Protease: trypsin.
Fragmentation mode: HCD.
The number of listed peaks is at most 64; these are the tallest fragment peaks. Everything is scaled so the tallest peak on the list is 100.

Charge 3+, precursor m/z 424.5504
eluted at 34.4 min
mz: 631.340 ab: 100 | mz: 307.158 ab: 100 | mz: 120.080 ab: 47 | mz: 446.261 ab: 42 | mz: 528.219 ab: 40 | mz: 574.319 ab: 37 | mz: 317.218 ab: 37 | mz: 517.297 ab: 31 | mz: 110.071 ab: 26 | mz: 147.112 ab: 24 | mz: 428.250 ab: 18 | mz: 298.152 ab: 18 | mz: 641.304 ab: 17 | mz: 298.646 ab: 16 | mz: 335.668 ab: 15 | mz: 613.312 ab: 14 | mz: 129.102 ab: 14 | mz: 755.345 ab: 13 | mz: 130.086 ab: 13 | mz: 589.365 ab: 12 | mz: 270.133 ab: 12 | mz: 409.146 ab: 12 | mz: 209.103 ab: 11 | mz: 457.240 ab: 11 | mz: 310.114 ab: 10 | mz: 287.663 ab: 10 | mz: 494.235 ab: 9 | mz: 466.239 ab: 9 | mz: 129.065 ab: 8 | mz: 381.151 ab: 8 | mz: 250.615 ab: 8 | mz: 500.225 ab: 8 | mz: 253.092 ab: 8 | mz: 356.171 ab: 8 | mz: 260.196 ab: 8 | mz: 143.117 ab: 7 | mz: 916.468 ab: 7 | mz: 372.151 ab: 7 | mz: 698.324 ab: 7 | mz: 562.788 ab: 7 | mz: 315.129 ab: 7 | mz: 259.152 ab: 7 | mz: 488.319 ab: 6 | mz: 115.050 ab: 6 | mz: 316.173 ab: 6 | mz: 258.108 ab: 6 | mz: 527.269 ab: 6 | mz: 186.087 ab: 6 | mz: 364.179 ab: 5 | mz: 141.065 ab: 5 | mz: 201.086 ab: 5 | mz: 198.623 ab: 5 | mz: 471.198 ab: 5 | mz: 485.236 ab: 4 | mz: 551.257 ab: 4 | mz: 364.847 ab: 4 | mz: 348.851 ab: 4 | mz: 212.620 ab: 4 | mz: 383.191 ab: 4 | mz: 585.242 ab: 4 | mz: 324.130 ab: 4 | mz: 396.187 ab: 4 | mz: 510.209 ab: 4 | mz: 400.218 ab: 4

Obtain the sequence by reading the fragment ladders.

The neutral mass is 1270.629 Da for the 3+ precursor at m/z 424.5504.

Reading the y ions from the C-terminus, with water plus a proton (19.018) as the start:
y1 147.112: +128.094 = K
y2 260.196: +113.084 = L/I
y3 317.218: +57.022 = G
y4 446.261: +129.043 = E
y5 517.297: +71.036 = A
y6 574.319: +57.022 = G
y7 631.340: +57.021 = G
y 916.468: +285.128 = a gap consistent with E + R, or V + W
The whole peptide (MH+) lies 355.17 above the last y ion, matching a gap that this step does not resolve

b fragments, read from the N-terminus, starting with one proton (1.007):
b 356.171: +355.164 = a gap that this step does not resolve
b 471.198: +115.027 = D
b 528.219: +57.021 = G
b 641.304: +113.085 = L/I
b 698.324: +57.020 = G
b 755.345: +57.021 = G

Reading, N- to C-terminus: (355.164 Da)DGLGGAEGLK (unresolved stretches are given as masses). Leu and Ile weigh the same, so both are written L.

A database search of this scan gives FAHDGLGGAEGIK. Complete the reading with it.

FAH accounts for the 355.164 gap (calc. 355.164).
Total: 1270.631 Da calculated, 1270.629 Da from the precursor.

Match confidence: secure
Peak labels: y(1) (147.112), y(2) (260.196), y(3) (317.218), y(4) (446.261), y(5) (517.297), y(5)^2+ (259.152), y(6) (574.319), y(6)^2+ (287.663), y(7) (631.340), y(7)^2+ (316.173), y(10) (916.468), y(11)^2+ (527.269), y(12)^2+ (562.788), b(3) (356.171), b(4) (471.198), b(5) (528.219), b(6) (641.304), b(7) (698.324), b(8) (755.345), y(1)-H2O (129.102), y(1)-NH3 (130.086), y(4)-H2O (428.250), b(5)-H2O (510.209), a(5) (500.225), a(6) (613.312), internal GG (115.050), internal GA (129.065), internal GGA (186.087), internal AE (201.086), internal AH (209.103), internal HD (253.092), internal GAE (258.108), internal HDG (310.114), internal GGAE (315.129), internal AHD (324.130), internal AHDG (381.151), Imm-H (110.071), Imm-F (120.080)